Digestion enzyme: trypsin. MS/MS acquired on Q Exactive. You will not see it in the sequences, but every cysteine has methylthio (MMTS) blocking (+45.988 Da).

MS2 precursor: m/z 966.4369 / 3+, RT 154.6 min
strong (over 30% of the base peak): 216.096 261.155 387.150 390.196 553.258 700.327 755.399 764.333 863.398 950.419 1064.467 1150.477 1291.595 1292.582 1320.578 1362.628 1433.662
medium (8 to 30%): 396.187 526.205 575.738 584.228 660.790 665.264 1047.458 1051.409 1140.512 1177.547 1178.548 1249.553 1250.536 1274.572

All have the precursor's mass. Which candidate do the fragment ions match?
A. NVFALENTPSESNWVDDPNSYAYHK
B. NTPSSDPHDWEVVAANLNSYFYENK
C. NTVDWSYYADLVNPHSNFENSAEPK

Answer B: NTPSSDPHDWEVVAANLNSYFYENK.

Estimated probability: 99%
Annotated peaks:
b2	216.096
y2	261.155
PSSD internal	387.150
y3	390.196
y4	553.258
b6-H2O	584.228
PHDWE internal	665.264
y5	700.327
PHDWEV internal	764.333
y6	863.398
y7	950.419
y8	1064.467
y9	1177.547
y9 M+1	1178.548
y21++	1249.553
y10-NH3	1274.572
y10	1291.595
y11	1362.628
y12	1433.662